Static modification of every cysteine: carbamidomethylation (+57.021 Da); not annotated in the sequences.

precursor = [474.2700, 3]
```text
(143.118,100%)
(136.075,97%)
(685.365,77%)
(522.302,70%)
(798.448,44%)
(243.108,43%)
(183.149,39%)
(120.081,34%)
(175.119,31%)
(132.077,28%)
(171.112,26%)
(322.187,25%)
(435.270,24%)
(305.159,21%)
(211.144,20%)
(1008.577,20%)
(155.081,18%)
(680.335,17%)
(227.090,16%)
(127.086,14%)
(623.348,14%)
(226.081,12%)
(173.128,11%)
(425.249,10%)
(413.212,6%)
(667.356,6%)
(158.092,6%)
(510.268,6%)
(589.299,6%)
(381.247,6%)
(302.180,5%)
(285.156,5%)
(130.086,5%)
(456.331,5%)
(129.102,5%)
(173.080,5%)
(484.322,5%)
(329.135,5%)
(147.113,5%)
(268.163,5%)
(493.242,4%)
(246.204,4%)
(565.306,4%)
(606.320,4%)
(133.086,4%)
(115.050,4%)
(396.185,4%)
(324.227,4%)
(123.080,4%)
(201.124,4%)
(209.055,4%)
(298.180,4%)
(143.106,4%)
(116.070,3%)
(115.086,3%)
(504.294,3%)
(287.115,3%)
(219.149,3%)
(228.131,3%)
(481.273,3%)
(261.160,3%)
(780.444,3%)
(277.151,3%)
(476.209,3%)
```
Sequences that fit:
1. GINQPIIYSIFR 99%
Chemical formula: C67H105N17O17
Calculated monoisotopic mass: 1419.7874 Da
Mass error: +0.5 ppm
Neutral mass: 1419.788 Da
Order taken from the database: G1-I2
Annotated peaks: immonium F = 120.081; immonium Y = 136.075; a2 = 143.118; y1-NH3 = 158.092; b2 = 171.112; internal SI-CO = 173.128; y1 = 175.119; internal PI-CO = 183.149; internal SI = 201.124; internal PI = 211.144; internal IN = 228.131; internal NQ = 243.108; internal IF = 261.160; b3 = 285.156; y2-NH3 = 305.159; y2 = 322.187; internal PII = 324.227; b4-NH3 = 396.185; b4 = 413.212; y3 = 435.270; b5-NH3 = 493.242; y4-H2O = 504.294; b5 = 510.268; y4 = 522.302; b6-NH3 = 606.320; b6 = 623.348; y5-H2O = 667.356; y5 = 685.365; y6-H2O = 780.444; y6 = 798.448; y8 = 1008.577

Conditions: Species sampled: Homo sapiens. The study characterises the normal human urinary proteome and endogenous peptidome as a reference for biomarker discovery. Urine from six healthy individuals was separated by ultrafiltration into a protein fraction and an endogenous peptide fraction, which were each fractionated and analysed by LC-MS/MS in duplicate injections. Sample conditions: material: urine; clinical group: healthy; extract: protein fraction (ultrafiltration retentate, digested); fraction: fraction 3-5; method: LC-MS/MS, Q Exactive. Tandem mass spectra were obtained by HCD.